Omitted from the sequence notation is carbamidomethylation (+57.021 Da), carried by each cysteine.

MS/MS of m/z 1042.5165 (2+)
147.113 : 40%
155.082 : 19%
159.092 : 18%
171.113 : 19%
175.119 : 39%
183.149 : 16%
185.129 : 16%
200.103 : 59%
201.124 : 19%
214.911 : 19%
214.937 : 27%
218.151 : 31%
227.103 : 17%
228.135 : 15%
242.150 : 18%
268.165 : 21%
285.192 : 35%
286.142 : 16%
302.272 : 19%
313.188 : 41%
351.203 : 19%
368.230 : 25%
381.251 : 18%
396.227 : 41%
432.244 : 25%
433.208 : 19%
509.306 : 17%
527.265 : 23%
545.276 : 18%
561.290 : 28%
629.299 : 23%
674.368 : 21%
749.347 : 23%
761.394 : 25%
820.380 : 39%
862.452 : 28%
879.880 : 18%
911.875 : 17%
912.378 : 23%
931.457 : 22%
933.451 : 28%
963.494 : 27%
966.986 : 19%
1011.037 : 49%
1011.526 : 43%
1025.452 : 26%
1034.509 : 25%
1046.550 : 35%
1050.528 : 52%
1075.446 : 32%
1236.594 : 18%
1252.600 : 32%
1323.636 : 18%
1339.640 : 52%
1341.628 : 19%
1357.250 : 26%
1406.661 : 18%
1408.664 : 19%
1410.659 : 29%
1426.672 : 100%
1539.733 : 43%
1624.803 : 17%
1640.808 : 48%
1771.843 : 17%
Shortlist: {"AGALMTLSSW(ox)STTSLEDVAK": "confident"}
Mods: oxidation on W10
Bonds covered: 16 of 19
Order taken from the database: A1-A3, D17-V18
Ions assigned: 147.11 y1; 218.15 y2; 432.24 y4; 561.29 y5; 674.37 y6; 761.39 y7; 862.45 y8; 963.49 y9; 1050.53 y10; 1252.60 y11; 1339.64 y12; 1426.67 y13; 1539.73 y14; 1640.81 y15; 1771.84 y16; 200.10 b3; 313.19 b4; 545.28 b6; 1034.51 b10; 1323.64 b13; 1410.66 b14; 201.12 y2-NH3; 1408.66 y13-H2O; 527.27 b6-H2O; 285.19 a4; 171.11 int(VA); 185.13 int(AL); 242.15 int(GAL); 286.14 int(DVA); 159.09 imm(W)

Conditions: Organism: Ectocarpus siliculosus. Experimental condition: strain: Ec32; material: histones from isolated nuclei; extract: acid-extracted histones, SDS-PAGE gel band, protease digest. Digestion was done with trypsin. The mass spectrometer used was Q Exactive HF-X, with HCD as the fragmentation method.